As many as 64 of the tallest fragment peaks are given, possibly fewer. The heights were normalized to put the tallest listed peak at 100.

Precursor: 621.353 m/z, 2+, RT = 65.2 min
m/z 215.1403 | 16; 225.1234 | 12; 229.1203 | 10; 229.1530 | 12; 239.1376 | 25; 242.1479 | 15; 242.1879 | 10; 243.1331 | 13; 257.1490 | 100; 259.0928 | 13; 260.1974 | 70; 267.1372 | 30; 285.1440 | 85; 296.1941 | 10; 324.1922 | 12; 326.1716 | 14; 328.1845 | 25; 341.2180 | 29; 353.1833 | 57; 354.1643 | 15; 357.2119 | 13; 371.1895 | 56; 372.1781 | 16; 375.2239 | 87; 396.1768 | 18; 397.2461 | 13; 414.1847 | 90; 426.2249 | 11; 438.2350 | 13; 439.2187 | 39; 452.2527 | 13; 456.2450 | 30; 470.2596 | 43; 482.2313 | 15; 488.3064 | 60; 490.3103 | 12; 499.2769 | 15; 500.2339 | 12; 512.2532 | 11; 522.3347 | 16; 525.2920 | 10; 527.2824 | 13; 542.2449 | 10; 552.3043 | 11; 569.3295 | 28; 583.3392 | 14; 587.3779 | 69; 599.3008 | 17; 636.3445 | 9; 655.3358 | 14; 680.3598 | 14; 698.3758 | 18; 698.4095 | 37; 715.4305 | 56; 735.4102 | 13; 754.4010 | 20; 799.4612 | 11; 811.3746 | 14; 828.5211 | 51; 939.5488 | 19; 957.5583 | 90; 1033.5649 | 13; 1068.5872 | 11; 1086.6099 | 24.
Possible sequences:
1. (+42.01)-LEELQVLDIK 80%
Neutral mass: 1240.691 Da
Annotated peaks: 215.1403 = internal EL-CO; 225.1234 = internal EL-H2O; 229.1203 = internal LD; 242.1479 = internal LQ; 242.1879 = y2-H2O; 243.1331 = internal EL; 257.1490 = a2; 259.0928 = internal EE; 260.1974 = y2; 267.1372 = b2-H2O; 285.1440 = b2; 328.1845 = internal VLD; 341.2180 = internal LQV; 354.1643 = internal EEL-H2O; 357.2119 = y3-H2O; 372.1781 = internal EEL; 375.2239 = y3; 396.1768 = b3-H2O; 414.1847 = b3; 456.2450 = internal QVLD; 470.2596 = internal ELQV; 488.3064 = y4; 500.2339 = internal EELQ; 587.3779 = y5; 655.3358 = b5; 698.4095 = y6-NH3; 715.4305 = y6; 754.4010 = b6; 828.5211 = y7; 939.5488 = y8-H2O; 957.5583 = y8; 1068.5872 = y9-H2O; 1086.6099 = y9

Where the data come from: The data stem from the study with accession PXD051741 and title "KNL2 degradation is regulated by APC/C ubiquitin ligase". The sample was sourced from Arabidopsis thaliana. Sample details: extract: IgG bead affinity purification, in-gel tryptic digest. Proteolysis was carried out with trypsin. The mass spectrometer was maXis.